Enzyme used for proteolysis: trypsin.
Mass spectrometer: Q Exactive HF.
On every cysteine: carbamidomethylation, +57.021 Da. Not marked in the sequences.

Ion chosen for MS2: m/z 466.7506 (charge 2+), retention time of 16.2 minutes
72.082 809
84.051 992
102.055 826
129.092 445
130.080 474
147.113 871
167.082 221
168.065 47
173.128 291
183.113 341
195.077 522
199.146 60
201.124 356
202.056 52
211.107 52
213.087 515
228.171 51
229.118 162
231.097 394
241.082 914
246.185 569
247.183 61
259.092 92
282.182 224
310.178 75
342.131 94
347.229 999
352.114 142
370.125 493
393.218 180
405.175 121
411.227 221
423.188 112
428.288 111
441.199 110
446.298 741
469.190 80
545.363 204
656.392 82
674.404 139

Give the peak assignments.
147.11 y1; 246.19 y2; 347.23 y3; 446.30 y4; 545.36 y5; 674.40 y6; 259.09 b2; 228.17 y2-H2O; 428.29 y4-H2O; 656.39 y6-H2O; 393.22 y7-H2O++; 241.08 b2-H2O; 370.13 b3-H2O; 469.19 b4-H2O; 102.06 a1; 231.10 a2; 173.13 int. VT-CO; 183.11 int. VT-H2O; 199.15 int. VV; 201.12 int. VT; 211.11 int. EV-H2O; 229.12 int. EV; 72.08 imm(V)

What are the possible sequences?
- EEEVVTVK (prob. 99%)

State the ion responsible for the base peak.
m/z 347.229 is labelled y3, which refers to the last 3 residues (TVK), charge 1+.

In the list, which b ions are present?
b2.

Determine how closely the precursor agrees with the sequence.
Error +0.4 ppm vs. calculated m/z 466.7504.